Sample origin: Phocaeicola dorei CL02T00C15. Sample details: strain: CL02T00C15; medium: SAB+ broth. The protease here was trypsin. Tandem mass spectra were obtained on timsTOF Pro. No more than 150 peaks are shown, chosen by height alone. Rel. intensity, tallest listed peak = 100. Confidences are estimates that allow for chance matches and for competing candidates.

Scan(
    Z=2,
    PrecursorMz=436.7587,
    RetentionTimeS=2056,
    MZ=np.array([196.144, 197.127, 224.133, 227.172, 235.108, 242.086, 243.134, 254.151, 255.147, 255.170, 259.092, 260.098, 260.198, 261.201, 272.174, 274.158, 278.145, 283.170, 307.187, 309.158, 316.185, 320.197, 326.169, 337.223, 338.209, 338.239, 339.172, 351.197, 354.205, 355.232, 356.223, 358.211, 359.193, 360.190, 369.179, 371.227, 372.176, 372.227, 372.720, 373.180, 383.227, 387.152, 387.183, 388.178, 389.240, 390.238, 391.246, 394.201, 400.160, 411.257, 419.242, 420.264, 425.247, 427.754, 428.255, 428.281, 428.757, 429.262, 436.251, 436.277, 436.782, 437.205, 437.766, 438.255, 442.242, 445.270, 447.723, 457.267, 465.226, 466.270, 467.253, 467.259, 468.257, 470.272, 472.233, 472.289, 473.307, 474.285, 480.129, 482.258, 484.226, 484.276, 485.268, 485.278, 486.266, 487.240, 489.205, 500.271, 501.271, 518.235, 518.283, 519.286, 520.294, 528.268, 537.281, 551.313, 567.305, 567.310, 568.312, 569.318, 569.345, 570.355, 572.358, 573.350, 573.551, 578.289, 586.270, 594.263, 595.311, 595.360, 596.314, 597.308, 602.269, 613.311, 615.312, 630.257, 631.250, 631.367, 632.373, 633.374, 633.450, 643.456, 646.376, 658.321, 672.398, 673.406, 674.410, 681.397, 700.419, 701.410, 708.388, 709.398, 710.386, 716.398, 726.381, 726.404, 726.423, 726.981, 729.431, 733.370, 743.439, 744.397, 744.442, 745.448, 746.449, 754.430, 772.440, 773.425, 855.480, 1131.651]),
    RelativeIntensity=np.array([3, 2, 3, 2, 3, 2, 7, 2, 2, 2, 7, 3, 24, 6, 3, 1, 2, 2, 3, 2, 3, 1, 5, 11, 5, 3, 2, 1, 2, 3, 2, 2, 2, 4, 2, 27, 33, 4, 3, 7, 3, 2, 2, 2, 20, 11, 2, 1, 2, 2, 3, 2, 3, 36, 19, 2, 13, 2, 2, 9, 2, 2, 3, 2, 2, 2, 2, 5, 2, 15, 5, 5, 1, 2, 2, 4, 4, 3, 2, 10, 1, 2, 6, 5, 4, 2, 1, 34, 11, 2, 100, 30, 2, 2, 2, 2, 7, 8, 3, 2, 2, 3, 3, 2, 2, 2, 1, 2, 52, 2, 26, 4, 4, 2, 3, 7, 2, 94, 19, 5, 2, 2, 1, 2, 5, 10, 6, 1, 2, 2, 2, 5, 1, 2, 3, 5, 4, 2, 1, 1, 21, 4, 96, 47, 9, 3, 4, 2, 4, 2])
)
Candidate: QLIEELK [probable] / QIIEELK [outside chance]
I/L variants: identical fragment masses.
PTMs: none; Chemical formula: C39H69N9O13; Calculated monoisotopic mass: 871.5015 Da; Matched intensity: 70%; Bonds covered: 6 of 6; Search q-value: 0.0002
Fragment matches (best match):
| m/z | ion |
|---|---|
| 260.20 | y2 |
| 389.24 | y3 |
| 518.28 | y4 |
| 631.37 | y5 |
| 316.19 | y5^2 |
| 744.44 | y6 |
| 355.23 | b3 |
| 484.28 | b4 |
| 613.31 | b5 |
| 726.40 | b6 |
| 371.23 | y3-18 |
| 500.27 | y4-18 |
| 307.19 | y5-18^2 |
| 337.22 | b3-18 |
| 338.21 | b3-17 |
| 466.27 | b4-18 |
| 467.25 | b4-17 |
| 595.31 | b5-18 |
| 708.39 | b6-18 |
| 427.75 | parent-18^2 |
| 243.13 | internal IE |
| 259.09 | internal EE |
| 372.18 | internal IEE |
| 260.10 | internal EE+i |
| 261.20 | y2+i |
| 372.23 | y3-18+i |
| 373.18 | internal IEE+i |
| 428.26 | parent-18^2+i |
| 428.76 | parent-18^2+2i |
| 429.26 | parent-18^2+3i |
| 468.26 | b4-17+i |
| 501.27 | y4-18+i |
| 519.29 | y4+i |
| 520.29 | y4+2i |
| 596.31 | b5-18+i |
| 632.37 | y5+i |
| 633.37 | y5+2i |
| 745.45 | y6+i |
| 746.45 | y6+2i |